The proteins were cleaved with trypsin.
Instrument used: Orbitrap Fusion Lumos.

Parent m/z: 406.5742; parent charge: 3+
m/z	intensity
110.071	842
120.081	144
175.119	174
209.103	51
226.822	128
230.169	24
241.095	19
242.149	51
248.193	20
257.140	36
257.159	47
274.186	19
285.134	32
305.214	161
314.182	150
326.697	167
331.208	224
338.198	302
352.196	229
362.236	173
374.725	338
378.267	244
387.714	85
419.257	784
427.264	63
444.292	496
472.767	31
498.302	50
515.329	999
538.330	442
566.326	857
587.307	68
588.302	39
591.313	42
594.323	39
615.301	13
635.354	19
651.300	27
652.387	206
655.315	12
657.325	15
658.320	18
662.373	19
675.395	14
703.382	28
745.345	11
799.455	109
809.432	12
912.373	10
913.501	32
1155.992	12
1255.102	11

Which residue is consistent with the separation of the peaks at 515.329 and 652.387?
Spacing 137.058 -> histidine (H), residue mass 137.059.

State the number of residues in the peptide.
Number of residues: 8.

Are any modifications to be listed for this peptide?
Yes, it has a TMTpro tag on the N-terminus.

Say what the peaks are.
* 175.119 = y1 +R
* 274.186 = y2 +V
* 331.208 = y3 +G
* 444.292 = y4 +I
* 515.329 = y5 +A
* 652.387 = y6 +H
* 326.697 = y6^2+
* 799.455 = y7 +F
* 419.257 = b1 +(+304.21)-N
* 566.326 = b2 +F
* 703.382 = b3 +H
* 352.196 = b3^2+
* 387.714 = b4^2+ +A
* 472.767 = b6^2+ +IG
* 257.159 = y2-NH3
* 314.182 = y3-NH3
* 427.264 = y4-NH3
* 498.302 = y5-NH3
* 538.330 = a2
* 675.395 = a3
* 209.103 = int(HA)
* 242.149 = int(AIG)
* 257.140 = int(FH-CO)
* 285.134 = int(FH)
* 110.071 = imm. H
* 120.081 = imm. F
* 305.214 = tag ion

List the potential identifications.
(+304.21)-NFHAIGVR (secure, 99%)